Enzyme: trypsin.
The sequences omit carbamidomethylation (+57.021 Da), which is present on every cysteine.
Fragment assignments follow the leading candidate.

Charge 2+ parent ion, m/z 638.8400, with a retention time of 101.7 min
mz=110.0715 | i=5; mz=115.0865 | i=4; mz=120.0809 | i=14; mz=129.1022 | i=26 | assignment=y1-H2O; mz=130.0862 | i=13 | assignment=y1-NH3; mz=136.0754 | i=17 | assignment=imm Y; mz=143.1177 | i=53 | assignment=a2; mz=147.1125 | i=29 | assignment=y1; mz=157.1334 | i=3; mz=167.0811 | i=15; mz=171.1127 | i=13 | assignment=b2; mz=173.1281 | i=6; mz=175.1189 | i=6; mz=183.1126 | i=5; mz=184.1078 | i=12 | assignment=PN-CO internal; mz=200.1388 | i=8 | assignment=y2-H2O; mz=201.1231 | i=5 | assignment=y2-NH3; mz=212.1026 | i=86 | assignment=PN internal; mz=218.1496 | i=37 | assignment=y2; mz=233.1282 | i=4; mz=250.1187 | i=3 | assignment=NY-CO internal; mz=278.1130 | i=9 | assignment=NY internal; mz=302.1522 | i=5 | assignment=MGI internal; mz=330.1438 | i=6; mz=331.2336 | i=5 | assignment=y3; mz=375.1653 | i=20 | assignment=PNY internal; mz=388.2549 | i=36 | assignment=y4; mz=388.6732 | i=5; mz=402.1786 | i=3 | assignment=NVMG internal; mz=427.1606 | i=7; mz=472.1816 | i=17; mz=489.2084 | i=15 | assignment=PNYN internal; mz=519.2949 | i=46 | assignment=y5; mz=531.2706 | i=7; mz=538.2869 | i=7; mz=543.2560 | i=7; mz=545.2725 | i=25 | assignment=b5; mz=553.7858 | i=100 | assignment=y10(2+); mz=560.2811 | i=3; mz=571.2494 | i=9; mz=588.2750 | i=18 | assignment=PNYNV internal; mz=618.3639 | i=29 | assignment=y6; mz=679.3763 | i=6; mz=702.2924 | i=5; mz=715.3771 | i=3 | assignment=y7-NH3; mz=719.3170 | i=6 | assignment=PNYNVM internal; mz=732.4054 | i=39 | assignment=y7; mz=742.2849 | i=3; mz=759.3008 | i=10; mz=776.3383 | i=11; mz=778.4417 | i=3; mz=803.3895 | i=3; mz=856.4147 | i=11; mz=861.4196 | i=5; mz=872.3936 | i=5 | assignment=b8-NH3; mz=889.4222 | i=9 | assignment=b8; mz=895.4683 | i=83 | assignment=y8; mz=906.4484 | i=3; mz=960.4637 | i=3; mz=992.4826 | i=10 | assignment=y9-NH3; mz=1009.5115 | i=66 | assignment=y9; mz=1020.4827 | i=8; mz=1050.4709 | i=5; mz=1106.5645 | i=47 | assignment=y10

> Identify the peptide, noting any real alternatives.
AVPNYNVMGIAK, very strong

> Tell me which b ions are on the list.
b2, b5 and b8.

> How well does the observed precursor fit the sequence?
With a calculated m/z of 638.8395, the error comes to +0.7 ppm.